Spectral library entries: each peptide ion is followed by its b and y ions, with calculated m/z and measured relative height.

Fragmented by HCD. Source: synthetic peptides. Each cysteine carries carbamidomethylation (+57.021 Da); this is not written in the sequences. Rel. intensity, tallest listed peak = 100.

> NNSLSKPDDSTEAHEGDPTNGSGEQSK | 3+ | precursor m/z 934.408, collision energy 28
147.113 ... 4 <y1>
229.093 ... 32 <b2>
234.145 ... 10 <y2>
316.125 ... 23 <b3>
362.203 ... 9 <y3>
429.209 ... 10 <b4>
491.246 ... 2 <y4>
502.736 ... 4 <y10 2+>
516.241 ... 12 <b5>
548.267 ... 8 <y5>
635.299 ... 4 <y6>
644.336 ... 7 <b6>
644.786 ... 3 <b12 2+>
680.305 ... 2 <b13 2+>
692.321 ... 14 <y7>
721.811 ... 20 <y14 2+>
748.834 ... 26 <b14 2+>
757.329 ... 14 <y15 2+>
806.364 ... 8 <y8>
813.356 ... 39 <b15 2+>
821.851 ... 3 <y16 2+>
841.866 ... 10 <b16 2+>
856.416 ... 6 <b8>
872.374 ... 2 <y17 2+>
899.380 ... 100 <b17 2+>
907.412 ... 6 <y9>
915.890 ... 16 <y18 2+>
971.443 ... 10 <b9>
973.404 ... 9 <y19 2+>
998.430 ... 3 <b19 2+>
1004.464 ... 92 <y10>
1055.451 ... 3 <b20 2+>
1079.444 ... 58 <y21 2+>
1083.962 ... 2 <b21 2+>
1119.491 ... 4 <y11>
1127.478 ... 4 <b22 2+>
1143.491 ... 9 <y22 2+>
1159.523 ... 2 <b11>
1176.513 ... 26 <y12>
1187.007 ... 21 <y23 2+>
1220.510 ... 6 <b24 2+>
1243.549 ... 8 <y24 2+>
1284.539 ... 4 <b25 2+>
1287.065 ... 7 <y25 2+>
1288.565 ... 8 <b12>
1305.555 ... 15 <y13>
1359.602 ... 12 <b13>
1442.614 ... 4 <y14>
1513.651 ... 2 <y15>

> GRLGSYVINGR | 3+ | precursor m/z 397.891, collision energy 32
175.119 ... 82 <y1>
214.130 ... 5 <b2>
230.137 ... 7 <y4 2+>
232.140 ... 14 <y2>
346.183 ... 63 <y3>
459.267 ... 100 <y4>
471.267 ... 22 <b5>
558.336 ... 25 <y5>
634.331 ... 68 <b6>
733.399 ... 28 <b7>

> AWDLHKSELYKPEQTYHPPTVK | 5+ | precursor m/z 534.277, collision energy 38
147.113 ... 30 <y1>
222.644 ... 2 <y4 2+>
246.181 ... 10 <y2>
258.124 ... 16 <b2>
271.171 ... 23 <y5 2+>
339.700 ... 3 <y6 2+>
347.229 ... 7 <y3>
373.151 ... 8 <b3>
415.208 ... 2 <b10 3+>
432.891 ... 5 <y11 3+>
444.282 ... 32 <y4>
471.756 ... 1 <y8 2+>
475.589 ... 1 <y12 3+>
484.235 ... 2 <b8 2+>
490.258 ... 1 <b12 3+>
535.785 ... 2 <y9 2+>
541.334 ... 100 <y5>
600.306 ... 3 <y10 2+>
623.294 ... 3 <b5>
639.663 ... 1 <y16 3+>
648.833 ... 16 <y11 2+>
678.393 ... 8 <y6>
682.362 ... 4 <y17 3+>
686.356 ... 2 <b11 2+>
712.880 ... 3 <y12 2+>
728.048 ... 2 <y18 3+>
751.389 ... 3 <b6>
794.412 ... 2 <y13 2+>
838.421 ... 1 <b7>
841.457 ... 3 <y7>
942.504 ... 5 <y8>
958.991 ... 2 <y16 2+>
967.463 ... 1 <b8>
1070.563 ... 3 <y9>
1199.605 ... 2 <y10>
1243.611 ... 1 <b10>
1296.658 ... 5 <y11>
1298.663 ... 2 <y21 2+>

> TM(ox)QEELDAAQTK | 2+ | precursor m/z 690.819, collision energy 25
147.113 ... 20 <y1>
248.160 ... 17 <y2>
249.090 ... 75 <b2>
376.219 ... 20 <y3>
377.149 ... 23 <b3>
518.293 ... 32 <y5>
566.778 ... 27 <y10 2+>
633.320 ... 41 <y6>
746.404 ... 29 <y7>
875.447 ... 37 <y8>
1004.490 ... 44 <y9>
1132.548 ... 100 <y10>

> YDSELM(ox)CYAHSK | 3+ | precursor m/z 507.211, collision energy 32
147.113 ... 43 <y1>
221.624 ... 3 <y4 2+>
234.145 ... 64 <y2>
279.098 ... 56 <b2>
303.156 ... 1 <y5 2+>
366.130 ... 13 <b3>
371.204 ... 52 <y3>
383.171 ... 8 <y6 2+>
442.241 ... 55 <y4>
456.689 ... 28 <y7 2+>
495.172 ... 8 <b4>
513.231 ... 49 <y8 2+>
577.752 ... 7 <y9 2+>
605.304 ... 38 <y5>
621.268 ... 31 <y10 2+>
678.782 ... 25 <y11 2+>
755.292 ... 3 <b6>
765.335 ... 100 <y6>
912.370 ... 46 <y7>
1025.454 ... 25 <y8>
1154.497 ... 2 <y9>

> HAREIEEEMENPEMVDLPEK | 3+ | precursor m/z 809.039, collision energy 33
147.113 ... 11 <y1>
209.103 ... 5 <b2>
247.627 ... 2 <b4 2+>
276.155 ... 5 <y2>
304.169 ... 2 <b5 2+>
368.690 ... 12 <b6 2+>
373.208 ... 69 <y3>
433.212 ... 29 <b7 2+>
486.292 ... 31 <y4>
494.247 ... 2 <b4>
497.733 ... 100 <b8 2+>
529.265 ... 31 <y9 2+>
563.253 ... 27 <b9 2+>
601.319 ... 17 <y5>
607.331 ... 10 <b5>
627.775 ... 36 <b10 2+>
684.796 ... 22 <b11 2+>
700.388 ... 16 <y6>
736.374 ... 16 <b6>
797.844 ... 7 <b13 2+>
831.428 ... 26 <y7>
865.416 ... 20 <b7>
960.471 ... 14 <y8>
970.412 ... 2 <b16 2+>
994.459 ... 55 <b8>
1057.523 ... 41 <y9>
1125.499 ... 14 <b9>
1171.566 ... 8 <y10>
1254.542 ... 18 <b10>
1300.609 ... 2 <y11>
1368.585 ... 14 <b11>

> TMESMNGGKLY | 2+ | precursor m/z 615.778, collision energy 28
182.081 ... 77 <y1>
233.095 ... 73 <b2>
295.165 ... 77 <y2>
362.138 ... 25 <b3>
391.697 ... 6 <y7 2+>
449.170 ... 15 <b4>
480.282 ... 6 <y4>
537.303 ... 16 <y5>
651.346 ... 33 <y6>
782.387 ... 18 <y7>
869.419 ... 73 <y8>
936.391 ... 7 <b9>
998.461 ... 100 <y9>
1049.475 ... 15 <b10>

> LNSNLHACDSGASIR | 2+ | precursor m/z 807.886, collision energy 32
175.119 ... 18 <y1>
228.134 ... 20 <b2>
288.203 ... 3 <y2>
315.166 ... 10 <b3>
375.235 ... 6 <y3>
429.209 ... 20 <b4>
446.272 ... 2 <y4>
503.294 ... 7 <y5>
537.243 ... 46 <y10 2+>
542.293 ... 11 <b5>
590.326 ... 48 <y6>
593.785 ... 21 <y11 2+>
650.807 ... 11 <y12 2+>
679.352 ... 24 <b6>
694.323 ... 32 <y13 2+>
705.353 ... 16 <y7>
750.389 ... 11 <b7>
751.344 ... 23 <y14 2+>
865.383 ... 52 <y8>
910.420 ... 3 <b8>
936.420 ... 100 <y9>
1025.447 ... 10 <b9>
1073.479 ... 85 <y10>
1169.500 ... 3 <b11>
1186.563 ... 18 <y11>
1240.537 ... 2 <b12>
1300.606 ... 5 <y12>
1327.570 ... 2 <b13>
1387.638 ... 6 <y13>
1440.654 ... 1 <b14>

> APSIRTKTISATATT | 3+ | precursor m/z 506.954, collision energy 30
120.066 ... 100 <y1>
169.097 ... 18 <b2>
221.113 ... 39 <y2>
256.129 ... 11 <b3>
377.732 ... 5 <b7 2+>
428.256 ... 12 <b8 2+>
484.798 ... 8 <b9 2+>
525.314 ... 9 <b5>
528.314 ... 11 <b10 2+>
563.833 ... 16 <b11 2+>
614.356 ... 39 <b12 2+>
626.362 ... 3 <b6>
632.367 ... 8 <y12 2+>
649.875 ... 49 <b13 2+>
675.883 ... 3 <y13 2+>
700.399 ... 15 <b14 2+>
855.505 ... 4 <b8>
968.589 ... 6 <b9>
1126.658 ... 5 <b11>

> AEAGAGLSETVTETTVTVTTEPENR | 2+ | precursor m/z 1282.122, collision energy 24
175.119 ... 6 <y1>
289.162 ... 5 <y2>
400.183 ... 2 <b5>
457.204 ... 4 <b6>
515.257 ... 100 <y4>
570.288 ... 15 <b7>
644.300 ... 20 <y5>
657.320 ... 7 <b8>
745.348 ... 23 <y6>
786.363 ... 8 <b9>
846.395 ... 98 <y7>
887.411 ... 10 <b10>
945.464 ... 20 <y8>
986.479 ... 17 <b11>
1046.511 ... 83 <y9>
1082.534 ... 2 <y20 2+>
1087.527 ... 8 <b12>
1118.053 ... 4 <y21 2+>
1145.580 ... 17 <y10>
1146.564 ... 15 <y22 2+>
1182.082 ... 8 <y23 2+>
1216.569 ... 11 <b13>
1246.627 ... 21 <y11>
1317.617 ... 7 <b14>
1347.675 ... 29 <y12>
1418.665 ... 4 <b15>
1476.718 ... 17 <y13>
1517.733 ... 11 <b16>
1577.765 ... 48 <y14>
1618.781 ... 4 <b17>
1676.834 ... 12 <y15>
1717.849 ... 5 <b18>
1777.881 ... 14 <y16>
1906.924 ... 6 <y17>
1993.956 ... 15 <y18>

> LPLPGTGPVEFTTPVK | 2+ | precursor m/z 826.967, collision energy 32
147.113 ... 10 <y1>
211.144 ... 79 <b2>
246.181 ... 2 <y2>
324.228 ... 18 <b3>
343.234 ... 28 <y3>
421.281 ... 3 <b4>
444.282 ... 7 <y4>
478.302 ... 1 <b5>
509.284 ... 7 <y9 2+>
537.795 ... 1 <y10 2+>
545.329 ... 5 <y5>
588.319 ... 2 <y11 2+>
616.830 ... 1 <y12 2+>
636.372 ... 2 <b7>
665.356 ... 100 <y13 2+>
692.398 ... 10 <y6>
721.898 ... 10 <y14 2+>
770.424 ... 3 <y15 2+>
821.440 ... 8 <y7>
832.493 ... 2 <b9>
920.509 ... 1 <y8>
961.535 ... 4 <b10>
1017.562 ... 15 <y9>
1074.583 ... 18 <y10>
1108.604 ... 1 <b11>
1175.631 ... 7 <y11>
1209.651 ... 1 <b12>
1232.652 ... 15 <y12>
1310.699 ... 2 <b13>
1329.705 ... 71 <y13>
1407.752 ... 1 <b14>
1442.789 ... 10 <y14>
1506.820 ... 1 <b15>
1539.842 ... 1 <y15>

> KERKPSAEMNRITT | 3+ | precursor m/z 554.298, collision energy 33
120.066 ... 100 <y1>
221.113 ... 32 <y2>
258.145 ... 5 <b2>
271.674 ... 6 <b4 2+>
320.200 ... 18 <b5 2+>
334.197 ... 2 <y3>
363.716 ... 35 <b6 2+>
368.195 ... 4 <y6 2+>
399.235 ... 59 <b7 2+>
414.246 ... 14 <b3>
463.756 ... 92 <b8 2+>
490.298 ... 9 <y4>
511.750 ... 2 <y9 2+>
529.277 ... 40 <b9 2+>
542.341 ... 18 <b4>
560.277 ... 10 <y10 2+>
586.298 ... 10 <b10 2+>
604.341 ... 66 <y5>
624.324 ... 7 <y11 2+>
664.349 ... 34 <b11 2+>
702.375 ... 28 <y12 2+>
720.891 ... 18 <b12 2+>
735.382 ... 80 <y6>
766.896 ... 71 <y13 2+>
797.463 ... 4 <b7>
864.424 ... 46 <y7>
926.505 ... 4 <b8>
935.461 ... 22 <y8>
1022.494 ... 10 <y9>
1119.546 ... 4 <y10>

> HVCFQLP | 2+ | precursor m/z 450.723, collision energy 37
116.071 ... 100 <y1>
229.155 ... 8 <y2>
237.135 ... 34 <b2>
397.165 ... 27 <b3>
544.234 ... 16 <b4>
672.292 ... 5 <b5>

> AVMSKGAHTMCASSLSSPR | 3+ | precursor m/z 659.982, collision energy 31
171.113 ... 46 <b2>
175.119 ... 17 <y1>
272.172 ... 5 <y2>
389.185 ... 6 <b4>
391.703 ... 7 <b8 2+>
442.226 ... 30 <b9 2+>
446.236 ... 34 <y4>
559.320 ... 18 <y5>
587.762 ... 17 <b11 2+>
646.352 ... 44 <y6>
667.303 ... 9 <y12 2+>
731.332 ... 26 <y14 2+>
733.384 ... 50 <y7>
782.398 ... 7 <b8>
795.380 ... 24 <y15 2+>
804.421 ... 39 <y8>
838.896 ... 62 <y16 2+>
883.445 ... 8 <b9>
904.416 ... 100 <y17 2+>
964.452 ... 57 <y9>
1095.492 ... 23 <y10>
1196.540 ... 19 <y11>